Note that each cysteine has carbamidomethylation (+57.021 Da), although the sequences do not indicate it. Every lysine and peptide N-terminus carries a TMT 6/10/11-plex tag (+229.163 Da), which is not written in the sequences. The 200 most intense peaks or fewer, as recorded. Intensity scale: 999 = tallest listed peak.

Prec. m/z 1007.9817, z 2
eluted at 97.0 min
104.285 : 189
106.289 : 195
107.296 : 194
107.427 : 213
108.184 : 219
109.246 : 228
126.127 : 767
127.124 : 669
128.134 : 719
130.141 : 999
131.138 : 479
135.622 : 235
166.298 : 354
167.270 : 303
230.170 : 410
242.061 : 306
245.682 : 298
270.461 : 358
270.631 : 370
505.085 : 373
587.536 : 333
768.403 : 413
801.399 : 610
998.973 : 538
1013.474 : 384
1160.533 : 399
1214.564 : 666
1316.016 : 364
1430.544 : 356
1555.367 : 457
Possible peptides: {"DNGGLDTEESYPYLGR": "60%"}
Assignments:
  130.141 tag reporter
  126.127 tag reporter
  128.134 tag reporter
  127.124 tag reporter
  1214.564 y10
  801.399 b6
  998.973 prec-H2O^2+
  131.138 tag reporter
  768.403 y6
  230.170 tag ion
  1160.533 b9
  1013.474 b8-H2O

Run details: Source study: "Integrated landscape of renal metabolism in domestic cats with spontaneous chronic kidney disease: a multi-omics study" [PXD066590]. Derived from Felis catus. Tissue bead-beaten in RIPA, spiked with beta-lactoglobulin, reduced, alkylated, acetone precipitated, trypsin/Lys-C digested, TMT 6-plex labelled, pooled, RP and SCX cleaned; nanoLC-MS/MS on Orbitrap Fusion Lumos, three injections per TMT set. The proteins underwent trypsin digestion. The spectra were recorded on Orbitrap Fusion Lumos.